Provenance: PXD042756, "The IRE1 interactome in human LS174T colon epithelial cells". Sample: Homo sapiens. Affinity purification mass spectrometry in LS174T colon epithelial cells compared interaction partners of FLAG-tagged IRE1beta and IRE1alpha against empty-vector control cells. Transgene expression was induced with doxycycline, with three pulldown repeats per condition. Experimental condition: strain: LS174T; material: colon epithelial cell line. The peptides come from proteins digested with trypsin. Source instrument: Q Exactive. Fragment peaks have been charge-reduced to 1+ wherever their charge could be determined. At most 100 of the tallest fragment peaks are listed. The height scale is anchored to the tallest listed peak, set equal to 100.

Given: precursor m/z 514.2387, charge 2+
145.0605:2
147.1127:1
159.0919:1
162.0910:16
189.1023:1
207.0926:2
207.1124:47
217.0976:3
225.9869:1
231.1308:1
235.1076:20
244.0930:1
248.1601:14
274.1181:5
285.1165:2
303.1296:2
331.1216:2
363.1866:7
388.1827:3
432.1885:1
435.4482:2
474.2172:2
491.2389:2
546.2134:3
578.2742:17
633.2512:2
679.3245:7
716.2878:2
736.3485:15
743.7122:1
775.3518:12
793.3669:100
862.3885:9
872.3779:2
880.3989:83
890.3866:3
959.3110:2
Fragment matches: y(1) +K (147.11), y(2) +T (248.16), y(3) +D (363.19), y(5) +SQ (578.27), y(6) +T (679.32), y(7) +G (736.35), y(8) +G (793.37), y(9) +S (880.40), b(2) +FS (235.11), y(2)-NH3 (231.13), y(4)-NH3 (474.22), y(8)-H2O (775.35), y(8)-H2O^2 (388.18), y(9)-H2O (862.39), b(2)-H2O (217.10), b(3)-H2O (274.12), b(5)-H2O (432.19), a(2) (207.11), int. SG (145.06), int. QD (244.09), int. SGGT (303.13), int. SQD (331.12)
Candidate: FSGGTSQDTK - confident, 99%
Chemical formula: C42H66N12O18 | Monoisotopic mass: 1026.4618 Da | Precursor mass error: +1.0 ppm | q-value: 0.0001 | Organism: Homo sapiens | Neutral mass: 1026.463 Da | Order not fixed by the main ion series: S6-Q7